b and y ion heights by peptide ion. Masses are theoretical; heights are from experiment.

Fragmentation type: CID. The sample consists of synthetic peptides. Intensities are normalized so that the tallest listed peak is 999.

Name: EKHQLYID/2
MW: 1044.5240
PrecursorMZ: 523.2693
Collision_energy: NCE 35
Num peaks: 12
247.129 220 y2
258.145 44 b2
395.204 22 b3
400.208 55 b6(2+)
410.192 110 y3
456.751 999 b7(2+)
458.748 121 y7(2+)
636.346 198 b5
651.335 55 y5
788.394 165 y6
799.410 230 b6
912.494 22 b7

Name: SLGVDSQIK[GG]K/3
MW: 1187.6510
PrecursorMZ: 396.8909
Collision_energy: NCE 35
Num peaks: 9
201.123 120 b2
357.213 10 b4
359.216 30 y5(2+)
389.251 20 y2
416.730 50 y6(2+)
466.264 30 y7(2+)
494.775 999 y8(2+)
502.335 30 y3
551.317 10 y9(2+)

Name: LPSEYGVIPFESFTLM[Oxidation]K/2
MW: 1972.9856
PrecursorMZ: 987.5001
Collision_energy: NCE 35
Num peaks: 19
427.219 20 b4
508.280 20 y4
590.282 30 b5
647.304 20 b6
742.380 50 y6
746.372 210 b7
859.456 300 b8
871.423 20 y7
930.958 50 y16(2+)
1018.491 20 y8
1115.544 999 y9
1228.628 340 y10
1232.620 30 b11
1327.697 50 y11
1384.718 160 y12
1466.720 10 b13
1547.781 60 y13
1680.852 10 b15
1763.856 20 y15

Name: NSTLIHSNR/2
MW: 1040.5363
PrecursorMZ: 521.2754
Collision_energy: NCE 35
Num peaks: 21
175.119 60 y1
202.082 50 b2
257.130 30 y4(2+)
289.162 30 y2
303.130 40 b3
313.672 30 y5(2+)
333.682 10 b6(2+)
370.214 50 y6(2+)
376.194 230 y3
377.198 50 b7(2+)
416.214 70 b4
420.738 240 y7(2+)
464.254 110 y8(2+)
513.253 999 y4
529.298 20 b5
626.337 300 y5
666.357 90 b6
739.421 170 y6
753.389 30 b7
840.469 80 y7
867.432 50 b8